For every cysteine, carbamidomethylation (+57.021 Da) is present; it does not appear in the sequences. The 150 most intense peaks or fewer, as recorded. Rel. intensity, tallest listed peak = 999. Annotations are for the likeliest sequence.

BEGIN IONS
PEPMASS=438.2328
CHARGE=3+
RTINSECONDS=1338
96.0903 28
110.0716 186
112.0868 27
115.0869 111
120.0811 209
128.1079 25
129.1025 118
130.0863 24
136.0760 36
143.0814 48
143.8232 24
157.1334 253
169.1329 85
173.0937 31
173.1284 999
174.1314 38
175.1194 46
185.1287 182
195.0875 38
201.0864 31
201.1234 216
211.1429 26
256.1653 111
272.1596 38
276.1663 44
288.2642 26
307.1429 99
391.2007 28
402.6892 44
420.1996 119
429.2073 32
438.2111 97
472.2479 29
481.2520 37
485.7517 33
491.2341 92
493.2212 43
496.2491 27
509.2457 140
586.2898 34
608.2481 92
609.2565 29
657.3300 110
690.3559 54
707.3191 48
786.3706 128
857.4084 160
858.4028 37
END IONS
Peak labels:
y4	472.2479
y5 +N	586.2898
y6 +A	657.3300
y7 +E	786.3706
y8 +A	857.4084
y8(2+)	429.2073
y9(2+) +L	485.7517
b2 +SL	201.1234
b3 +A	272.1596
y1-18	129.1025
y1-17	130.0863
y8-18(2+)	420.1996
a2	173.1284
int AA-28	115.0869
int AA	143.0814
int LA-28	157.1334
int LA	185.1287
int AE	201.0864
int LAA	256.1653
imm(H)	110.0716
a2 M+1	174.1314
Matches:
1. SLAALAEANTHSK, probability 0.99
Elemental formula: C55H93N17O20
Bond coverage: 8 of 12
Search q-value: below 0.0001
Source protein: PHB granule-associated protein, phasin2 (CCNA_02242, A0A0H3CBK2)
Species: Caulobacter vibrioides

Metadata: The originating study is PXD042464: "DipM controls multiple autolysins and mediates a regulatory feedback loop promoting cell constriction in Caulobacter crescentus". Species: Caulobacter vibrioides. Sample details: strain: NA1000 derivative; material: cells; extract: anti-FLAG co-immunoprecipitation after formaldehyde crosslinking. Proteins were proteolysed with trypsin. Tandem mass spectra were obtained on Q Exactive Plus by means of HCD fragmentation.